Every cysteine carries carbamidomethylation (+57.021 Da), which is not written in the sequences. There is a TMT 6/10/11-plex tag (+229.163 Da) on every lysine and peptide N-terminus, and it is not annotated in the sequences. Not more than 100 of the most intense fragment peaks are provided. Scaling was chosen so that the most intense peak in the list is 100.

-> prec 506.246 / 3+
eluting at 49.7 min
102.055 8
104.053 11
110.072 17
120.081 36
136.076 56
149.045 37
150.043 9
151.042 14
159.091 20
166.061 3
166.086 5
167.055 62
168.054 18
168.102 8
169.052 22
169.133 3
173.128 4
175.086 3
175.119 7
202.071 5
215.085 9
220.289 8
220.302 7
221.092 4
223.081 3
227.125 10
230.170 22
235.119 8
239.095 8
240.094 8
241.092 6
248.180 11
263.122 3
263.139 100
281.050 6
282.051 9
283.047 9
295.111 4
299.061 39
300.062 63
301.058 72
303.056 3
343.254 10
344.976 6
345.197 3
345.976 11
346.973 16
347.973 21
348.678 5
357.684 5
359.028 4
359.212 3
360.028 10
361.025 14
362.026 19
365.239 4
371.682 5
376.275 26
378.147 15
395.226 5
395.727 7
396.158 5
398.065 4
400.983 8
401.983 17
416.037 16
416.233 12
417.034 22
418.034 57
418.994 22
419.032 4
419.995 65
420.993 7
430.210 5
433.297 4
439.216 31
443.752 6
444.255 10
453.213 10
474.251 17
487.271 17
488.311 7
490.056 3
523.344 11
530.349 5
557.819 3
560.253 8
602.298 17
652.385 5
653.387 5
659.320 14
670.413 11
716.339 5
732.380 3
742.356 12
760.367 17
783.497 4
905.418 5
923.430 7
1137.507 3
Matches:
1. DAADGTYMTVPF: 99%
Monoisotopic mass: 1515.7118 Da
Intensity explained: 25%
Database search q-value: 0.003
Specificity: one end was not made by the enzyme
Order not shown by the fragments: M8-V10
Assignments: y1 166.086 | y2 263.139 | b1 345.197 | b2 416.233 | b3 487.271 | b4 602.298 | b5 659.320 | b6 760.367 | b7 923.430 | b6-H2O 742.356 | b7-H2O 905.418 | b9-H2O 1137.507 | internal TYM-H2O 378.147 | internal TYM 396.158 | imm. M 104.053 | imm. F 120.081 | imm. Y 136.076 | cleaved tag 230.170

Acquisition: Sample source (organism): Oceanidesulfovibrio marinus. Experimental condition: run type: fraction series; strain: CS1; material: cells. Enzyme used for proteolysis: trypsin. The measurements used Q Exactive Plus as the mass spectrometer and HCD for fragmentation.